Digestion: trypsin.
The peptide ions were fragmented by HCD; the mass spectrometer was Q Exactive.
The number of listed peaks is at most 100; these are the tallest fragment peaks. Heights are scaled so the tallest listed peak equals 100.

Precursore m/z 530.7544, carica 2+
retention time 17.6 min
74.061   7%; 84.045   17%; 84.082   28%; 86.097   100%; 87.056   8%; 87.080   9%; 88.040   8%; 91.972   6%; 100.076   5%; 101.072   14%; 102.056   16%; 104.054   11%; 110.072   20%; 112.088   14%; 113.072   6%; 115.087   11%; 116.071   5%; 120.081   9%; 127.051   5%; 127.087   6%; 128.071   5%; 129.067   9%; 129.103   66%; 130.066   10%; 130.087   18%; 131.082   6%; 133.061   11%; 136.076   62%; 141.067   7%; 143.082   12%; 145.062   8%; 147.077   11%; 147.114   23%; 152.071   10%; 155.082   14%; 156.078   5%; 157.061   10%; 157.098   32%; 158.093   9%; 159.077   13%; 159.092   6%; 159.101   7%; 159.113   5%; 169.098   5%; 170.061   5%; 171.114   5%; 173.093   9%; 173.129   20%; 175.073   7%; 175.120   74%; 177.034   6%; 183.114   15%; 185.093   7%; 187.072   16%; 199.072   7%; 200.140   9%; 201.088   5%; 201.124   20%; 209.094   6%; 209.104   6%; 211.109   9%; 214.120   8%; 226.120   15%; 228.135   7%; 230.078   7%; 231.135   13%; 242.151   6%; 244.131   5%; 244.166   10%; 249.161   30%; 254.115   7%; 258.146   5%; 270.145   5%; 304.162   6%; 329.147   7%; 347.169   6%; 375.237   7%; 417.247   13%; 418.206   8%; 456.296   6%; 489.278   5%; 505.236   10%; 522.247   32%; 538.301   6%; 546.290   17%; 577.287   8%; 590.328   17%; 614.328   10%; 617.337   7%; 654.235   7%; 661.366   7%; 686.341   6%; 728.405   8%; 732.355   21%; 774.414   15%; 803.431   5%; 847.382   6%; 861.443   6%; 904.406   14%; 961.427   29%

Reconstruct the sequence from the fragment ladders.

With a charge of 2+, the precursor at m/z 530.7544 amounts to 1059.494 Da as a neutral molecule.

y ions in order from the C-terminus, measured from water plus a proton (19.018):
y1 175.120: +156.102 = R
y2 304.162: +129.042 = E
y3 417.247: +113.085 = L/I
y4 546.290: +129.043 = E
y ion 732.355: +186.065 = a gap (could be W, or A + D, or E + G, in either order)
y ion 847.382: +115.027 = D
y ion 904.406: +57.024 = G
y ion 961.427: +57.021 = G
MH+ - last y ion: 99.07 = V

The b series is read from the N-terminus and starts from a proton (1.007):
b ion 157.098: +156.091 = a gap (could be R, or G + V, in either order)
b ion 214.120: +57.022 = G
b ion 329.147: +115.027 = D

The steps fix VGGD(186.065 Da)ELER, where a mass stands for residues that they leave open. L is written for L/I.

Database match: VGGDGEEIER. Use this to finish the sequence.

- GE: calculated 186.064, observed 186.065
Calculated mass 1059.483 Da; observed 1059.494 Da.

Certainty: near certain
Peak annotations:
84.05	imm. E-H2O
86.10	imm. L/I
88.04	imm. D
102.06	imm. E
112.09	imm. R-NH3
129.10	a2
157.10	b2
158.09	y1-NH3
175.12	y1
214.12	b3
230.08	int. GGD
304.16	y2
329.15	b4
417.25	y3
546.29	y4
732.36	y6
847.38	y7
904.41	y8
961.43	y9